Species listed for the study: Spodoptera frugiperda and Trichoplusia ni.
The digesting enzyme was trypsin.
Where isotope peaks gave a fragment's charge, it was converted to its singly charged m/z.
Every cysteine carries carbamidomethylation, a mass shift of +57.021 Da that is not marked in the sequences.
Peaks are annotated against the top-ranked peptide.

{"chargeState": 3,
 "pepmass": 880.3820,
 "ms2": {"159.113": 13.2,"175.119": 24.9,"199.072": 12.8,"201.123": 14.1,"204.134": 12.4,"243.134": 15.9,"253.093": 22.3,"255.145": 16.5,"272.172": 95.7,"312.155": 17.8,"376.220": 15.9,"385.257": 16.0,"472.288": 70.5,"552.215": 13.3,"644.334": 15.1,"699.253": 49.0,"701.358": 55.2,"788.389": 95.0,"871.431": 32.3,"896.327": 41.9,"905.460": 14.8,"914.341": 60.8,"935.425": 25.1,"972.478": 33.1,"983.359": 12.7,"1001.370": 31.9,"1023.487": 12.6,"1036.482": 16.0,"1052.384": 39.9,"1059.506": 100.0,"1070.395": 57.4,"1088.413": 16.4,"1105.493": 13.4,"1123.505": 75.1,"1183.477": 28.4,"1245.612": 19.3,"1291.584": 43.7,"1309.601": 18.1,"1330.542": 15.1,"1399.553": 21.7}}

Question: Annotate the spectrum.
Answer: y11-64 1059.51; y2 272.17; y8 788.39; y11 1123.51; y4 472.29; b8 914.34; b10-18 1070.40; y7 701.36; b6 699.25; y13-18 1291.58; b8-18 896.33; y10-64 972.48; y9-64 871.43; b9 1001.37; b11-18 1183.48; y9 935.43; y1 175.12; b2 253.09; b13-18 1399.55; y13-64 1245.61; y13 1309.60; y2-17 255.15; b10 1088.41; y3 385.26; y10 1036.48; int. LE 243.13; y6 644.33; b12 1330.54; int. SL 201.12; y11-18 1105.49; b5 552.22; b9-18 983.36

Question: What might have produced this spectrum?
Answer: DHANNM(+15.99)SQSSLESVSTM(+15.99)SGGDSLPR 0.99

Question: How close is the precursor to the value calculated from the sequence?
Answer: Calculated m/z: 880.3818; error: +0.2 ppm.

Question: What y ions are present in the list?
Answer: y1, y2, y3, y4, y6, y7, y8, y9, y10, y11 and y13.

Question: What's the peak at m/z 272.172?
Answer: Peak m/z 272.172 -> y2: the last 2 residues (PR), charge 1+.

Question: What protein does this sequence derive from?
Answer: Dedicator of cytokinesis protein 9 (A0A5Q0TYY9, Spodoptera frugiperda), residues 1227 to 1251; the same sequence is also encoded elsewhere (other genes: 2).